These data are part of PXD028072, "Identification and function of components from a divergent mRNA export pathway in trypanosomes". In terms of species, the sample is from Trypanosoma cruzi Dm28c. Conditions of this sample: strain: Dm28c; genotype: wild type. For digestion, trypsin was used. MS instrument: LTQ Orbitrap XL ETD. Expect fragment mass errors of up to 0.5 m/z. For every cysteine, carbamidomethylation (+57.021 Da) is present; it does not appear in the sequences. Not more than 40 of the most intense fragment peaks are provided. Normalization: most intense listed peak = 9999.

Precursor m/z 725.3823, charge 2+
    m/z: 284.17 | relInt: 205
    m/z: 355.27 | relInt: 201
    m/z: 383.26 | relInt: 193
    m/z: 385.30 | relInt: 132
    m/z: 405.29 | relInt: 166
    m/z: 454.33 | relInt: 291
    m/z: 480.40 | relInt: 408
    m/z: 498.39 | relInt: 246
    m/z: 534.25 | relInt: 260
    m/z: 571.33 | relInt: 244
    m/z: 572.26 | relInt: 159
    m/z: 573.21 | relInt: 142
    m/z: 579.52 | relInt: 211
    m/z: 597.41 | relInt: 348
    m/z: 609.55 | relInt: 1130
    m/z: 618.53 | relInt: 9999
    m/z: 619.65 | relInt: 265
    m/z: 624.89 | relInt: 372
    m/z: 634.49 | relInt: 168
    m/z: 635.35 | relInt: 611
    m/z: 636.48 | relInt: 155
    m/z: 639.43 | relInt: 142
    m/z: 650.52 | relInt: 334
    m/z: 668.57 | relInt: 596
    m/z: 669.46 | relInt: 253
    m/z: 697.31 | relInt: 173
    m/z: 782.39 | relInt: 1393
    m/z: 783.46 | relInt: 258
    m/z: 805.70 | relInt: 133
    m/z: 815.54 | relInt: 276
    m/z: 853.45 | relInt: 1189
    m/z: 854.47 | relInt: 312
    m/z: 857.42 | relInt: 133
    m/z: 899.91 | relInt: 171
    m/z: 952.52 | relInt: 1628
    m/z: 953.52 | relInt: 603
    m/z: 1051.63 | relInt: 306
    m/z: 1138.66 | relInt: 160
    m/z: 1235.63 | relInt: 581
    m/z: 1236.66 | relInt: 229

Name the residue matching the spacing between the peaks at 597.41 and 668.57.
The observed gap, 71.16, agrees with the residue mass of alanine (A), 71.04.

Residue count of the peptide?
Number of residues: 13.

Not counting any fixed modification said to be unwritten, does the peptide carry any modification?
The answer is no.

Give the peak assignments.
y3 (405.29) | y4 (534.25) | y5 (635.35) | y6 (782.39) | y7 (853.45) | y8 (952.52) | y9 (1051.63) | y11 (1235.63) | y11^2 (618.53) | b5 (498.39) | b6 (597.41) | b7 (668.57) | b8 (815.54) | y11-18^2 (609.55) | b5-18 (480.40) | b6-18 (579.52) | b7-18 (650.52) | a3 (284.17) | y5 iso1 (636.48) | b7 iso1 (669.46) | y6 iso1 (783.46) | y7 iso1 (854.47) | y8 iso1 (953.52) | y11 iso1 (1236.66)

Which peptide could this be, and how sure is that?
ITPSVVAFTETER
Chance of being right: 99%

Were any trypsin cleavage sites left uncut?
It has none.

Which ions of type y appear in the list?
y3, y4, y5, y6, y7, y8, y9 and y11.

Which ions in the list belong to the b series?
b5, b6, b7 and b8.